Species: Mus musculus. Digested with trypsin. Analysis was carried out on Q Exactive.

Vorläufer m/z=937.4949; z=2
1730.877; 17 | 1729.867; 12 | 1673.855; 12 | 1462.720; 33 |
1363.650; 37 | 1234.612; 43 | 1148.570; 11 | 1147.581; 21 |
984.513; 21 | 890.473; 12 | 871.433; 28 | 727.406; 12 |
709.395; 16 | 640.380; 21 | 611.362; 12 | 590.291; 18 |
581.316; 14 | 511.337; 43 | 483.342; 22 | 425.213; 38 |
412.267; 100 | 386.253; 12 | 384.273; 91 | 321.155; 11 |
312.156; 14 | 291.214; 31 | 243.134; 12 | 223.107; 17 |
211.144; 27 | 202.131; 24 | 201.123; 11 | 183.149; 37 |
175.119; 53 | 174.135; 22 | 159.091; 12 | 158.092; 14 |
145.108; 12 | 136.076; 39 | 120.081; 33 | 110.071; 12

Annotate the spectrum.
412.267 b(3)+
384.273 a(3)+
175.119 y(1)+
511.337 b(4)+
1234.612 y(10)+
136.076 imm. Y
425.213 y(3)+
1363.650 y(11)+
183.149 PI-CO internal
120.081 imm. F
1462.720 y(12)+
871.433 y(7)+
211.144 PI internal
202.131 b(1)+
483.342 a(4)+
174.135 a(1)+
1147.581 y(9)+
984.513 y(8)+
640.380 b(5)+
709.395 b(6)-H2O+
158.092 y(1)-NH3+
243.134 IE internal
890.473 b(7)+
145.108 intact tag
727.406 b(6)+
321.155 y(2)-NH3+

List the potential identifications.
1. (+144.10)-GPIVESYIGFIESYR: 99%

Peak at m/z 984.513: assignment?
Peak m/z 984.513 -> y(8)+: the last 8 residues (IGFIESYR), charge 1+.